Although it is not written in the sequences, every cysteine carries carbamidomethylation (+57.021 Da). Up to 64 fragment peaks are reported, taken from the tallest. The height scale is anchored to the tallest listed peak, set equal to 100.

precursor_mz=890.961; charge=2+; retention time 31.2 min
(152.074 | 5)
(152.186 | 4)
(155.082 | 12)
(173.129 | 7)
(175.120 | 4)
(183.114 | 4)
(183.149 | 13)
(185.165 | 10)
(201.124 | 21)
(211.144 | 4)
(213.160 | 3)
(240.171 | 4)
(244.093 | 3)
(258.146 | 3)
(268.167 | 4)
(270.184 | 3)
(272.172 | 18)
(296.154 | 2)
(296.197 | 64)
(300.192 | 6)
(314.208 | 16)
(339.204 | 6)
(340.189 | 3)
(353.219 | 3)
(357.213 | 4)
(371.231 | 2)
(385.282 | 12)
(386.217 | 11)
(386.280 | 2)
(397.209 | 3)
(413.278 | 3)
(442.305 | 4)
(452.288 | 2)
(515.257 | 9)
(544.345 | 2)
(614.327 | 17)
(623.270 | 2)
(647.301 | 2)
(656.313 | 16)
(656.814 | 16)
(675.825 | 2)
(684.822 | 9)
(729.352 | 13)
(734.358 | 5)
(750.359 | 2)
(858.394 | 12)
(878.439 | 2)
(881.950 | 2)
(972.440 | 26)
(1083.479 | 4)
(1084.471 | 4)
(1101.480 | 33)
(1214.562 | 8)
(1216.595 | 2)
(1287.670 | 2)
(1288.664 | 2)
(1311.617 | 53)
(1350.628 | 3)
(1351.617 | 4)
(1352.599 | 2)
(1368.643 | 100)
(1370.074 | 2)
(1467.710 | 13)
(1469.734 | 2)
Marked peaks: y1+ +R at 175.120 | y2+ +P at 272.172 | y3+ +N at 386.217 | y4+ +E at 515.257 | y5+ +V at 614.327 | y6+ +D at 729.352 | y7+ +E at 858.394 | y8+ +N at 972.440 | y9+ +E at 1101.480 | y10+ +I at 1214.562 | y11+ +P at 1311.617 | y11++ at 656.313 | y12+ +G at 1368.643 | y12++ at 684.822 | y13+ +V at 1467.710 | y13++ at 734.358 | b2+ +LS at 201.124 | b3+ +L at 314.208 | b4+ +V at 413.278 | y9-H2O+ at 1083.479 | y11-H2O++ at 647.301 | y12-H2O+ at 1350.628 | y12-NH3+ at 1351.617 | y12-H2O++ at 675.825 | b2-H2O+ at 183.114 | b3-H2O+ at 296.197 | b5-H2O+ at 452.288 | a2+ at 173.129 | a4+ at 385.282 | parent-H2O++ at 881.950 | GP internal at 155.082 | PI-CO internal at 183.149 | LV-CO internal at 185.165 | PI internal at 211.144 | LV internal at 213.160 | EN internal at 244.093 | GPI internal at 268.167 | LVG internal at 270.184 | SLV internal at 300.192 | PIE internal at 340.189 | SLVG internal at 357.213 | GPIE internal at 397.209 | y11++ 13C at 656.814
Candidates:
- LSLVGPIENEDVENPR (confidence 0.99)
Modified residues: none; Formula: C76H125N21O28; Calculated monoisotopic mass: 1779.9003 Da; Bond coverage: 14 of 15; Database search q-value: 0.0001; Measured neutral mass: 1779.907 Da

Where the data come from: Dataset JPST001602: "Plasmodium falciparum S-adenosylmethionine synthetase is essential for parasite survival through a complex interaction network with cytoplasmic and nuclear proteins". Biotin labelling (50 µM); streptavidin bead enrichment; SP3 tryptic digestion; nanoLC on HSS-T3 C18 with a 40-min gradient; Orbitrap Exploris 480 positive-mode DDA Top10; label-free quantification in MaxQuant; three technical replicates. The sample: organism: Plasmodium falciparum; strain: NF54; extract: streptavidin pull-down of biotinylated proteins; method: nanoLC-MS/MS Orbitrap Exploris 480 DDA positive mode. Digestion: trypsin. The fragmentation method was HCD.